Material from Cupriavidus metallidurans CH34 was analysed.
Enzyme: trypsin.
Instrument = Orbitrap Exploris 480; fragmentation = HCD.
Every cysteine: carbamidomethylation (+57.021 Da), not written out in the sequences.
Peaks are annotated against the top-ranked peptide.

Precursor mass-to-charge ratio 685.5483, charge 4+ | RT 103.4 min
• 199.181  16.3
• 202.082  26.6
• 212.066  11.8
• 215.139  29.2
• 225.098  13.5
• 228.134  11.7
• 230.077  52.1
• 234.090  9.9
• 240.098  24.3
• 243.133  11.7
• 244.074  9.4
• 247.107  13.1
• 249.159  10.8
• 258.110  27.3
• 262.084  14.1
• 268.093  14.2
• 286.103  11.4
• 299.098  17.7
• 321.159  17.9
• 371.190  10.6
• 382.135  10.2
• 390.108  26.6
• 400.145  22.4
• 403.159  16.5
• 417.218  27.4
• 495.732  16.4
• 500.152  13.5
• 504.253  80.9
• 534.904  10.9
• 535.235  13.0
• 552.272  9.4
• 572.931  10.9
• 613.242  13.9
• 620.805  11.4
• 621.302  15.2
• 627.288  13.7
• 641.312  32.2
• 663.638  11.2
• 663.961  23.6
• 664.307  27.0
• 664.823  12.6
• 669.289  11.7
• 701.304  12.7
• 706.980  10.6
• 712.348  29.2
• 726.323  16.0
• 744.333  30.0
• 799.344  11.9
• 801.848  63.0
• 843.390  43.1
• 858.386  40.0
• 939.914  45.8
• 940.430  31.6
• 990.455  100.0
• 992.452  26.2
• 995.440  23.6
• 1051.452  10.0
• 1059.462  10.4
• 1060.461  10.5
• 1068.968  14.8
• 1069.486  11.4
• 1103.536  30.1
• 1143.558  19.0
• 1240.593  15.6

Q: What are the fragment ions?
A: [(417.22, "y5"), (504.25, "y6 +S"), (641.31, "y7 +H"), (321.16, "y7²⁺"), (712.35, "y8 +A"), (843.39, "y9 +M"), (990.46, "y10 +F"), (495.73, "y10²⁺"), (1103.54, "y11 +I"), (552.27, "y11²⁺"), (1240.59, "y12 +H"), (620.81, "y12²⁺"), (664.31, "y13²⁺ +S"), (744.33, "y14²⁺ +C"), (801.85, "y15²⁺ +D"), (534.90, "y15³⁺"), (858.39, "y16²⁺ +L"), (939.91, "y17²⁺ +Y"), (230.08, "b2 +ND"), (390.11, "b3 +C"), (995.44, "y18-NH3²⁺"), (1059.46, "y19-H2O²⁺"), (212.07, "b2-H2O"), (202.08, "a2"), (215.14, "int TL"), (225.10, "int SH"), (234.09, "int CT-CO"), (240.10, "int EQ-H2O"), (243.13, "int LE"), (244.07, "int CT-H2O"), (258.11, "int EQ"), (262.08, "int CT"), (371.19, "int LEQ"), (500.15, "int DCSH"), (535.24, "y15³⁺ M+1"), (621.30, "y12²⁺ M+1")]

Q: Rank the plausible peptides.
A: NDCTLEQYLDCSHIFMAHSGGAGR
Confidence in the match: 0.99